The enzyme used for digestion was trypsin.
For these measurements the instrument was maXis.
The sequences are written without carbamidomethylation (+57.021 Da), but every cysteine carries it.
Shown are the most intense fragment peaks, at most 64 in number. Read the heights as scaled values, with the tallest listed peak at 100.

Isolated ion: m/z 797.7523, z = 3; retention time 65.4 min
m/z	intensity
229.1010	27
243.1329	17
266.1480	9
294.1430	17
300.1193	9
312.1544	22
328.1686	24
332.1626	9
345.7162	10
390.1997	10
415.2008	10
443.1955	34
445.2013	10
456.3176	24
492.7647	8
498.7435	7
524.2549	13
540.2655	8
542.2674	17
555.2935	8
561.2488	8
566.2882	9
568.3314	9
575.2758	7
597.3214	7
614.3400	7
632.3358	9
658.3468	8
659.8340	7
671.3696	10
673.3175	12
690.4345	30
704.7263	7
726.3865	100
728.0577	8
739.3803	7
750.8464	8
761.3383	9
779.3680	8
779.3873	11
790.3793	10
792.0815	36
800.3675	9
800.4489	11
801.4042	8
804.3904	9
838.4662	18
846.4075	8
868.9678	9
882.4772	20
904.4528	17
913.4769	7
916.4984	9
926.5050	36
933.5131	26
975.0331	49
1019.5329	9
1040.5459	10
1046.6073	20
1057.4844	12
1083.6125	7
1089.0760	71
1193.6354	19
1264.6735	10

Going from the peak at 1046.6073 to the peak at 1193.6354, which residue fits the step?
The step is 147.0281; methionine (M) with oxidation has residue mass 147.0354 and matches it.

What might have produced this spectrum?
[Acetyl]-ATPMVSSAGGLLAM[Oxidation]LNEPHPVLK (99%)

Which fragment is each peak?
mz,ion
456.32,y4
690.43,y6
345.72,y6^2
933.51,y8
1046.61,y9
1193.64,y10
597.32,y10^2
1264.67,y11
838.47,y16^2
975.03,y19^2
1040.55,y20^2
1089.08,y21^2
726.39,y21^3
312.15,b3
443.20,b4
542.27,b5
916.50,y8-NH3
294.14,b3-H2O
524.25,b5-H2O
415.20,a4
792.08,parent-NH3^3
229.10,int(PM)
328.17,int(PMV)
332.16,int(LAM[Oxidation])